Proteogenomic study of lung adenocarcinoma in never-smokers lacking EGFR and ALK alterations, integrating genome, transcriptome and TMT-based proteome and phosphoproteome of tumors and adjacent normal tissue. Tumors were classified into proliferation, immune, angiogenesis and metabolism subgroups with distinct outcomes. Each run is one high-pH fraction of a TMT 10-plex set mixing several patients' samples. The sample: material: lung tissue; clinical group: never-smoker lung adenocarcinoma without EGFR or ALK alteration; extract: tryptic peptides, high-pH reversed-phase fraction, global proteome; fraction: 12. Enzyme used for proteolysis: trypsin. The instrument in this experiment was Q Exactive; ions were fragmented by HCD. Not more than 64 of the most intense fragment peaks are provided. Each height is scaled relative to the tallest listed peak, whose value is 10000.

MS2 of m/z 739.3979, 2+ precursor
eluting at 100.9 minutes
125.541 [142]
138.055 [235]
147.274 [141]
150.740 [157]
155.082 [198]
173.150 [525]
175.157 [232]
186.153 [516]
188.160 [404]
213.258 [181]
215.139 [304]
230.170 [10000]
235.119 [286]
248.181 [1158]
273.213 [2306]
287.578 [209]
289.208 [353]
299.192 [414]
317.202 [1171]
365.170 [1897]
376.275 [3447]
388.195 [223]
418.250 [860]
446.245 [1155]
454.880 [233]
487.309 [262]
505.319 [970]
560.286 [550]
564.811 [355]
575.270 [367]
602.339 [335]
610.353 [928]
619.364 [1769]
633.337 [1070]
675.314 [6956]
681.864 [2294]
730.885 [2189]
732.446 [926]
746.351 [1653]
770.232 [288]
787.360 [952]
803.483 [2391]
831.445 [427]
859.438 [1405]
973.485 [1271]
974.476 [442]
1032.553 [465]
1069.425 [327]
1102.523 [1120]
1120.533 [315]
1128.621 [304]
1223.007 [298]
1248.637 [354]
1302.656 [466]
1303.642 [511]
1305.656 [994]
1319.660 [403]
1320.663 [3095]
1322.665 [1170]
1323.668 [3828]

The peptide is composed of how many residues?
Length: 9 residues.

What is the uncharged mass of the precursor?
That works out to 1476.781 Da: (m/z − 1.00728) × 2.

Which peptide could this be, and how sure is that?
  (tmt)-SENDALNEK(tmt) | confident

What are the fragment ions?
ion	m/z
cleaved tag	230.170
a1	289.208
b1	317.202
y1	376.275
a2	418.250
b2	446.245
y2-H2O	487.309
y2	505.319
b3	560.286
y3-NH3	602.339
y3	619.364
b4	675.314
precursor-NH3²⁺	730.885
y4	732.446
b5	746.351
y5	803.483
a6	831.445
b6	859.438
b7	973.485
y7	1032.553
b8	1102.523

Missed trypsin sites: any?
None present.